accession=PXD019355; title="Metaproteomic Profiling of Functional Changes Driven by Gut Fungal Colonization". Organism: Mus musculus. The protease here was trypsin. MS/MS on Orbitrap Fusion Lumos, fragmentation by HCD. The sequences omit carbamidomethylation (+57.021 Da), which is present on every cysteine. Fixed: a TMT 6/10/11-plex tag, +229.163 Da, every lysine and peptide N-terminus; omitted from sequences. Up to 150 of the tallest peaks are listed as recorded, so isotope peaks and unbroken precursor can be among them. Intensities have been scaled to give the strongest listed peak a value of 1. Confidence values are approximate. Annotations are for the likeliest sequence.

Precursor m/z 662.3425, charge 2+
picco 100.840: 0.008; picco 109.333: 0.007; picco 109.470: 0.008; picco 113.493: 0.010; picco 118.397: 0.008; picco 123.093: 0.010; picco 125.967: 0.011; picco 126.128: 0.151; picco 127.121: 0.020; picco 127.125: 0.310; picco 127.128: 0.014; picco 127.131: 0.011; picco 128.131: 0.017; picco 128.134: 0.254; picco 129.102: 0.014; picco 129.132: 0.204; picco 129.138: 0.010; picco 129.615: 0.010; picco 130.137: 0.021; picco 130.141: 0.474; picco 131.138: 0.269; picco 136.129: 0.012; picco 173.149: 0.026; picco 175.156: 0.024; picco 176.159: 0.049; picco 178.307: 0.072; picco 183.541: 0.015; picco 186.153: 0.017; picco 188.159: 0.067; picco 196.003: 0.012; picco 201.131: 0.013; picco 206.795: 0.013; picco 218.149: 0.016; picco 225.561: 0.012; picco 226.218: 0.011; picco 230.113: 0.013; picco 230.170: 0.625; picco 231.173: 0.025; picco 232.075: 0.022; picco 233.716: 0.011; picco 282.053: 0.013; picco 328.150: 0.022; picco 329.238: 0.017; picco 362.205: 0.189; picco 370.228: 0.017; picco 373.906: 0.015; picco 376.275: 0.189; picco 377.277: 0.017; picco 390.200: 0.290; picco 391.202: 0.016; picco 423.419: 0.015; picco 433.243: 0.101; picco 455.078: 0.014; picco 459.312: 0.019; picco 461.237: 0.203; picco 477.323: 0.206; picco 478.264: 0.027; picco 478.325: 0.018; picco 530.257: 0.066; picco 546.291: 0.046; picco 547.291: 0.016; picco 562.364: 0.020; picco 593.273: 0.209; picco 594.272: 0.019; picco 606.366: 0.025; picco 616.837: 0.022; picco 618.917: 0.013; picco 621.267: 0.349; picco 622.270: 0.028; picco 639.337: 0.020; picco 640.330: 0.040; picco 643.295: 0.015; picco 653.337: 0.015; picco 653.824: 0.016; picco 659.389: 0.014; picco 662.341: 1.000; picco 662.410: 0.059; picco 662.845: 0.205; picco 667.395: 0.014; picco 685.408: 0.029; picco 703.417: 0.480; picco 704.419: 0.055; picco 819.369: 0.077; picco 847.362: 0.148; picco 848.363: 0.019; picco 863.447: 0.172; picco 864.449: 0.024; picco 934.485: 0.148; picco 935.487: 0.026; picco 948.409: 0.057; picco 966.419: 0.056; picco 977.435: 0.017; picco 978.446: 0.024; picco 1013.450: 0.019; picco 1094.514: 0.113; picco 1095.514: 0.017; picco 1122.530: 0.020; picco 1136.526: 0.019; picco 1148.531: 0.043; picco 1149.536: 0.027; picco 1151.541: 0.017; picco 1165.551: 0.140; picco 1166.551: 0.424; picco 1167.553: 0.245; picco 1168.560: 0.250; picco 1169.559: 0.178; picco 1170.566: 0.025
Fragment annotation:
- 376.275: y1+
- 477.323: y2+
- 606.366: y3+
- 703.417: y4+
- 863.447: y5+
- 934.485: y6+
- 390.200: b1+
- 461.237: b2+
- 621.267: b3+
- 847.362: b5+
- 948.409: b6+
- 459.312: y2-H2O+
- 685.408: y4-H2O+
- 362.205: a1+
- 433.243: a2+
- 593.273: a3+
- 819.369: a5+
- 653.337: prec-H2O++
- 653.824: prec-NH3++
- 662.341: prec++
- 232.075: int. AC
- 328.150: int. PET
- 230.170: intact tag
- 126.128: tag reporter
- 127.121: tag reporter
- 127.125: tag reporter
- 127.128: tag reporter
- 127.131: tag reporter
- 128.131: tag reporter
- 128.134: tag reporter
- 129.132: tag reporter
- 129.138: tag reporter
- 130.137: tag reporter
- 130.141: tag reporter
- 131.138: tag reporter
- 231.173: intact tag iso1
- 377.277: y1+ iso1
- 391.202: b1+ iso1
- 478.325: y2+ iso1
- 594.272: a3+ iso1
- 622.270: b3+ iso1
- 662.845: prec++ iso1
- 704.419: y4+ iso1
- 848.363: b5+ iso1
- 864.449: y5+ iso1
- 935.487: y6+ iso1
Top candidate: CACPETK
Estimated confidence: 99%
Could also be: n/a
Theoretical neutral mass: 1322.6728 Da | Mass error: -1.8 ppm | Matched intensity: 73% | Cleavages seen: 6 of 6 | Protein: Cytochrome c oxidase copper chaperone (Cox17, P56394)